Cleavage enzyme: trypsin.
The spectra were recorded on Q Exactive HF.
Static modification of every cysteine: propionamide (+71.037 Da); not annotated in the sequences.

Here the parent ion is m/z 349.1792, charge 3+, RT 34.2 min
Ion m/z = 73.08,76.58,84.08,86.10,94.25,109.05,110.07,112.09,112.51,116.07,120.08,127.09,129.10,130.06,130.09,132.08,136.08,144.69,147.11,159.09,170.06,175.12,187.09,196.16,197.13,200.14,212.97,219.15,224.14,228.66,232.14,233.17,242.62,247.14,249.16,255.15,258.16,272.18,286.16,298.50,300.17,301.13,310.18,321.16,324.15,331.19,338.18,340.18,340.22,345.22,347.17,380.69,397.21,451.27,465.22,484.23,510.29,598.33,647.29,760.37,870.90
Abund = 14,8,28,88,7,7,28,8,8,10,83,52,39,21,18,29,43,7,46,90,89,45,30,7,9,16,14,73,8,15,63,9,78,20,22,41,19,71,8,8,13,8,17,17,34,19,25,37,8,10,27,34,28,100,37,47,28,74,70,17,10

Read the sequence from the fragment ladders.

The neutral mass calculated from the precursor m/z 349.1792 and charge 3+ is 1044.516 Da.

y series read C-terminus first; origin at water plus a proton (19.018):
y1 175.12: +156.10 = R
y2 232.14: +57.02 = G
y3 347.17: +115.03 = D
y4 484.23: +137.06 = H
y5 647.29: +163.06 = Y
y6 760.37: +113.08 = L/I
Last y -> MH+ (whole peptide): 285.15 = possibly E + R, or V + W

Partial sequence: <gap 285.15>LYHDGR. Mass does not tell L from I, so L stands for either.

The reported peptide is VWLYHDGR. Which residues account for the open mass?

285.15: VW, 285.148 by calculation
The peptide's calculated mass is 1044.514 Da.

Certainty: 0.98
Peak identities: 86.10: imm(L/I), 110.07: imm(H), 112.09: imm(R-NH3), 136.08: imm(Y), 159.09: imm(W), 175.12: y1, 232.14: y2, 242.62: y4 2+, 258.16: a2, 286.16: b2, 324.15: y5 2+, 347.17: y3, 380.69: y6 2+, 465.22: y7-NH3 2+, 484.23: y4, 647.29: y5, 760.37: y6